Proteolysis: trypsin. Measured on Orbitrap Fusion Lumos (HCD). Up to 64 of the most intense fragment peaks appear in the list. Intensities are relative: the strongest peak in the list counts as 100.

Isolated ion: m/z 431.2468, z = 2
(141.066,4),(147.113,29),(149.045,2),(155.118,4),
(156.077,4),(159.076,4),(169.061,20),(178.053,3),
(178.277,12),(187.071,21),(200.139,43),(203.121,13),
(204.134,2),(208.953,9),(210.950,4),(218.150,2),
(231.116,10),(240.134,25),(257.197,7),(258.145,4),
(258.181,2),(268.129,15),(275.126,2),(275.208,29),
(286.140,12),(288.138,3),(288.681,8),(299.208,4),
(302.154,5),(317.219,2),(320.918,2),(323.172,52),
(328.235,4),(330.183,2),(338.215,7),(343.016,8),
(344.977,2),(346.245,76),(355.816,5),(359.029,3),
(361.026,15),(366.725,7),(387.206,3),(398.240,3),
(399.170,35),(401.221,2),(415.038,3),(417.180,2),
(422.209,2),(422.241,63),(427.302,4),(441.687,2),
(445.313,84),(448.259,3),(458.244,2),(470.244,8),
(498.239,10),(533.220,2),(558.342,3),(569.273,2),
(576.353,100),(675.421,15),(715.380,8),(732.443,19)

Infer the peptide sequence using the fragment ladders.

The uncharged mass of the precursor at m/z 431.2468 (2+) is 860.479 Da.

For the y series, read from the C-terminus and start from water plus a proton (19.018):
y1 147.113: +128.095 = K
y2 275.208: +128.095 = K
y3 346.245: +71.037 = A
y4 445.313: +99.068 = V
y5 576.353: +131.040 = M
y6 675.421: +99.068 = V
y7 732.443: +57.022 = G
MH+ - last y ion: 129.04 = E

The b series goes from the N-terminus, and its starting value is a proton (1.007):
b 187.071: +186.064 = a gap (could be W, or A + D, or E + G, in either order)
b 286.140: +99.069 = V
b 417.180: +131.040 = M
b 715.380: +298.200 = a gap, left open
From the end of the b ladder to the whole peptide (MH+, less water): 128.10 = K

Match = EGVMVAKK, mass (calc.) = 860.479 Da.

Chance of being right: 0.99
Peak assignments:
mz,ion
147.113,y1
159.076,a2
169.061,b2-H2O
187.071,b2
200.139,internal AK
203.121,internal VM-CO
231.116,internal VM
257.197,y2-H2O
258.145,a3
258.181,y2-NH3
268.129,b3-H2O
275.208,y2
286.140,b3
288.138,internal GVM
288.681,y5++
299.208,internal VAK
302.154,internal MVA
328.235,y3-H2O
330.183,internal VMV
338.215,y6++
346.245,y3
366.725,y7++
387.206,internal GVMV
399.170,b4-H2O
401.221,internal VMVA
417.180,b4
422.241,p-H2O++
427.302,y4-H2O
445.313,y4
498.239,b5-H2O
569.273,b6-H2O
576.353,y5
675.421,y6
715.380,b7
732.443,y7